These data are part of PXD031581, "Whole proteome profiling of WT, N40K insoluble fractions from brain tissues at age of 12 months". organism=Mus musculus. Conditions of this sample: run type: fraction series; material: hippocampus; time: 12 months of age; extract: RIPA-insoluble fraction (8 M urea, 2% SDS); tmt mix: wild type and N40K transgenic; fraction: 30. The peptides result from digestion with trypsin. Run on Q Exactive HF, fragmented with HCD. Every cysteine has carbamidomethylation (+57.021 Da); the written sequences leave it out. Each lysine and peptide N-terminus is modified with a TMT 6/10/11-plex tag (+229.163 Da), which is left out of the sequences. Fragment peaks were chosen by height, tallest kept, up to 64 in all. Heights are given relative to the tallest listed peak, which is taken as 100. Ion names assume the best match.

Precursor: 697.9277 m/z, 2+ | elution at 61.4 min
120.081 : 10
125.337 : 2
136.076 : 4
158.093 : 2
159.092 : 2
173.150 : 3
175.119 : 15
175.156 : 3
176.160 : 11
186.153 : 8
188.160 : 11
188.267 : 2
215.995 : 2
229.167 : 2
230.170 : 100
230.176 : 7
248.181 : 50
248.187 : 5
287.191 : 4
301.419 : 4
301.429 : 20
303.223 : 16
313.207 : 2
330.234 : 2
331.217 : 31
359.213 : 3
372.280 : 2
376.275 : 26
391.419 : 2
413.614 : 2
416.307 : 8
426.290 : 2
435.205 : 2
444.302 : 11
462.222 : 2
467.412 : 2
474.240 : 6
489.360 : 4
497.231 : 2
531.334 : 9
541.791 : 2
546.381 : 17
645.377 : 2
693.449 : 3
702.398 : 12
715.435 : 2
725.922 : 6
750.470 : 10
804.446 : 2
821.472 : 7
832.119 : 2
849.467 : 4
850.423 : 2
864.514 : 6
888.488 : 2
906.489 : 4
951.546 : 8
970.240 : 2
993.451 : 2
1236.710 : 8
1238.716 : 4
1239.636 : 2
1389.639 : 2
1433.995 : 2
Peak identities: y1+ +K at 376.275, y2+ +L at 489.360, y3+ +G at 546.381, y4+ +F at 693.449, y5+ +G at 750.470, y6+ +N at 864.514, y7+ +S at 951.546, b1+ +T at 331.217, b2+ +I at 444.302, b3+ +S at 531.334, b4+ +N at 645.377, b5+ +G at 702.398, b6+ +F at 849.467, b7+ +G at 906.489, b2-H2O+ at 426.290, a1+ at 303.223, a2+ at 416.307, a6+ at 821.472, imm F at 120.081, whole tag at 230.170
Plausible peptides: {"TISNGFGLK": "99%"}
Mods: only the fixed ones | Chemical formula: C58[13C]8H109N13[15N]2O17 | Intensity explained: 56% | Backbone bonds with an ion: 8 of 8 | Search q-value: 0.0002 | Taxon: Mus musculus | Measured neutral mass: 1393.841 Da